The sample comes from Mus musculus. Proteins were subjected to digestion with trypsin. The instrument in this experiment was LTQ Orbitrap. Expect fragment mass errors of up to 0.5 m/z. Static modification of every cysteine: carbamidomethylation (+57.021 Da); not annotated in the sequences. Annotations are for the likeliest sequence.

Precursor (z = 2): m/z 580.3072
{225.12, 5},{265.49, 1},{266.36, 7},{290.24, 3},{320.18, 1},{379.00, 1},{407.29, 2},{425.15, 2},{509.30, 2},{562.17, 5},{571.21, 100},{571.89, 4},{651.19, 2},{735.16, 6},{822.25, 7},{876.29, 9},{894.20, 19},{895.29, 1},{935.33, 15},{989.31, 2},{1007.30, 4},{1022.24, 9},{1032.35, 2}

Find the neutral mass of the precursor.
1158.600 Da, calculated as (m/z − 1.00728) × 2.

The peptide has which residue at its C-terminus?
It is lysine (K).

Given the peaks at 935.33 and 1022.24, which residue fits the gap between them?
The residue mass of serine (S) is 87.03, which matches the gap of 86.91.

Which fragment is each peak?
735.16 y6, 822.25 y7, 935.33 y8, 1022.24 y9, 225.12 b2, 651.19 b6, 894.20 b8, 1007.30 b9, 876.29 b8-H2O, 989.31 b9-H2O, 571.21 precursor-H2O^2+, 895.29 b8 iso1

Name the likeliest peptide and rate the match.
  HSLSPEQDIK(+6.02) (confidence 0.99)

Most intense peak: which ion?
The annotation at m/z 571.21 is precursor-H2O^2+, which stands for the whole peptide after loss of water.

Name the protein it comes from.
Acyl-coenzyme A thioesterase 9, mitochondrial (Acot9, Q9R0X4), residues 156 to 165 (not unique: other genes encoding it, 1).